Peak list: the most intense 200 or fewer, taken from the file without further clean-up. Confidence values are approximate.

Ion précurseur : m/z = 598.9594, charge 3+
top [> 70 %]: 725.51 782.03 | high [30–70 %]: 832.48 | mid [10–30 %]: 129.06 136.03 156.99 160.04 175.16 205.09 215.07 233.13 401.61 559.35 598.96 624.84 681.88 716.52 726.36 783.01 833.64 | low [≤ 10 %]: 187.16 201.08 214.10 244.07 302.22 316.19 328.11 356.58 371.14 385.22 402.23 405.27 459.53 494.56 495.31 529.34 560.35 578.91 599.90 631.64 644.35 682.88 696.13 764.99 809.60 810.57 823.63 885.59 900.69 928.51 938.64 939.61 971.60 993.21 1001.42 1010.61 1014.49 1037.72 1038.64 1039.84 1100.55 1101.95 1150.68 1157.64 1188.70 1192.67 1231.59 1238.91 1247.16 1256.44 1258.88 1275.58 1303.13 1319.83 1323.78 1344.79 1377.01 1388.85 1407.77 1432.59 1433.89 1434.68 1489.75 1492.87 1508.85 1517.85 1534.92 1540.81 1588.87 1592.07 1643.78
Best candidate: MTISNMEADMNRLLR
Chance of being right: 0.99
Mods: none; Chemical formula: C72H127N23O24S3; Precursor mass error: -1.3 ppm; Matched intensity: 58%; Species: Mus musculus; Observed mass: 1793.856 Da; Order taken from the database: E7-A8, D9-R12
Fragment ions:
| m/z | ion |
|---|---|
| 156.99 | y1-H2O+ |
| 175.16 | y1+ |
| 201.08 | y3++ |
| 205.09 | a2+ |
| 215.07 | b2-H2O+ |
| 233.13 | b2+ |
| 328.11 | b3-H2O+ |
| 401.61 | y3+ or y6++ |
| 405.27 | a4+ |
| 459.53 | y7++ |
| 529.34 | b5-H2O+ |
| 559.35 | y9++ |
| 624.84 | y10++ |
| 681.88 | y11++ |
| 716.52 | y12-H2O++ |
| 725.51 | y12++ |
| 782.03 | y13++ |
| 823.63 | y14-H2O++ |
| 832.48 | y14++ |
| 971.60 | y8-NH3+ |
| 1100.55 | y9-NH3+ |

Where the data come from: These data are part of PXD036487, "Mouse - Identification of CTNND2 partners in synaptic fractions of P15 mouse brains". Sample source (organism): Mus musculus. Conditions of this sample: strain: Swiss; material: brain synaptic membrane fraction; time: postnatal day 15. The peptides come from proteins digested with trypsin. The fragmentation method was HCD, and the measurements were made on Orbitrap Fusion. Fragments were measured at unit resolution, so match them within 0.5 m/z.